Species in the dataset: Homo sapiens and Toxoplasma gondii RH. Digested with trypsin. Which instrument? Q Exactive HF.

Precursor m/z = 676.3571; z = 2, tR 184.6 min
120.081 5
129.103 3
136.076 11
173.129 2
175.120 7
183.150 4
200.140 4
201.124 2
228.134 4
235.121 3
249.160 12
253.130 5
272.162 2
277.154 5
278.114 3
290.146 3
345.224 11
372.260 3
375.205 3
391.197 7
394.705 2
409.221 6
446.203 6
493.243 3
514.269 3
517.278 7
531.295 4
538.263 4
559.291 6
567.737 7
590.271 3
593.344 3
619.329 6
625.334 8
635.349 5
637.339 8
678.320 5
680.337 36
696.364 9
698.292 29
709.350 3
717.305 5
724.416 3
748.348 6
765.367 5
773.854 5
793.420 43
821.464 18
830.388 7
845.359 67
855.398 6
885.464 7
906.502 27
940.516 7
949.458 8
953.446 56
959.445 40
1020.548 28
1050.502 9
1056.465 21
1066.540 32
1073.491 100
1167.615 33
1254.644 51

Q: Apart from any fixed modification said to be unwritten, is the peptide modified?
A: Modifications to report: none.

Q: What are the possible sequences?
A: PSFNLLYGDLGR
Certainty: firm, 99%
Runners-up: none in contention

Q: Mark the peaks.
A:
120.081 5 immonium F
129.103 3 n/a
136.076 11 immonium Y
173.129 2 n/a
175.120 7 y1
183.150 4 n/a
200.140 4 n/a
201.124 2 n/a
228.134 4 n/a
235.121 3 n/a
249.160 12 n/a
253.130 5 n/a
272.162 2 n/a
277.154 5 n/a
278.114 3 n/a
290.146 3 n/a
345.224 11 y3
372.260 3 n/a
375.205 3 internal FNL
391.197 7 n/a
394.705 2 n/a
409.221 6 n/a
446.203 6 b4
493.243 3 n/a
514.269 3 n/a
517.278 7 n/a
531.295 4 a5
538.263 4 n/a
559.291 6 b5
567.737 7 n/a
590.271 3 n/a
593.344 3 n/a
619.329 6 n/a
625.334 8 n/a
635.349 5 n/a
637.339 8 n/a
678.320 5 n/a
680.337 36 y6
696.364 9 n/a
698.292 29 n/a
709.350 3 n/a
717.305 5 n/a
724.416 3 n/a
748.348 6 n/a
765.367 5 n/a
773.854 5 n/a
793.420 43 y7
821.464 18 n/a
830.388 7 n/a
845.359 67 n/a
855.398 6 n/a
885.464 7 n/a
906.502 27 y8
940.516 7 n/a
949.458 8 n/a
953.446 56 n/a
959.445 40 n/a
1020.548 28 y9
1050.502 9 n/a
1056.465 21 n/a
1066.540 32 n/a
1073.491 100 n/a
1167.615 33 y10
1254.644 51 y11

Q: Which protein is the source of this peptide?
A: Putative transmembrane protein (BN1205_002350, B9PR67, Toxoplasma gondii), residues 88 to 99.

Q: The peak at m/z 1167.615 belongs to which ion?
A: You are looking at y10 at m/z 1167.615, which corresponds to the last 10 residues (FNLLYGDLGR), charge 1+.